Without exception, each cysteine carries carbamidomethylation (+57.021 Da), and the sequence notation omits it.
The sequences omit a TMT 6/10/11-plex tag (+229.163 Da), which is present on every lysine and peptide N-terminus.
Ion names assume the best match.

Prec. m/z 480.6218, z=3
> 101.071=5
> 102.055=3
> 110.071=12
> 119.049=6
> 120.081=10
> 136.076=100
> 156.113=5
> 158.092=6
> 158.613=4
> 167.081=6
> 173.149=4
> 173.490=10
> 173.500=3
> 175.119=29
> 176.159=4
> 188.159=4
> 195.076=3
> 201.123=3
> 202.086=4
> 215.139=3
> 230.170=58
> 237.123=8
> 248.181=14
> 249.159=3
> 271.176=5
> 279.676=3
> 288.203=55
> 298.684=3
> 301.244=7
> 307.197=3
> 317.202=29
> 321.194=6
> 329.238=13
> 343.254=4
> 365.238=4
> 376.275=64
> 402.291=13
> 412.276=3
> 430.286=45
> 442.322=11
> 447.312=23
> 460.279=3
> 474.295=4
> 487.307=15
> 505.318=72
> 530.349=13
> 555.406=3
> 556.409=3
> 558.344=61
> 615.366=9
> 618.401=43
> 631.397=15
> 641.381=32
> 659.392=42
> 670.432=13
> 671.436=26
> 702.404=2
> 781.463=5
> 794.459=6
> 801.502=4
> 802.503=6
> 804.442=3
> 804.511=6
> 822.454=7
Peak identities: y1 +K at 376.275 | y2 +E at 505.318 | y3 +L at 618.401 | y4 +Y at 781.463 | b1 +S at 317.202 | b2 +L at 430.286 | b3 +Q at 558.344 | b4 +T at 659.392 | b5 +Y at 822.454 | y2-H2O at 487.307 | b2-H2O at 412.276 | b4-H2O at 641.381 | b5-H2O at 804.442 | a2 at 402.291 | a3 at 530.349 | a4 at 631.397 | a5 at 794.459 | Imm-Q at 101.071 | Imm-E at 102.055 | Imm-Y at 136.076 | tag ion at 230.170
Peptide call: SLQTYLEK
Match probability: 99%
PTMs: only the fixed ones; Formula: C60[13C]8H112N12[15N]2O19; Calculated mass: 1438.8437 Da; Explained intensity: 64%; Cleavages seen: 7 of 7; Order taken from the database: none

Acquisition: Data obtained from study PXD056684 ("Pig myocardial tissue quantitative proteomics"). The biological source of the sample is Sus scrofa domesticus. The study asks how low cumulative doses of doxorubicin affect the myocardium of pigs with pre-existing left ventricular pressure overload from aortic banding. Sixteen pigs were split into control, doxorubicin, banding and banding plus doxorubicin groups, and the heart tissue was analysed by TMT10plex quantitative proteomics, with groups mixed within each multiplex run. Digestion of the proteins employed trypsin. The fragmentation method was HCD, and the measurements were made on Orbitrap Fusion.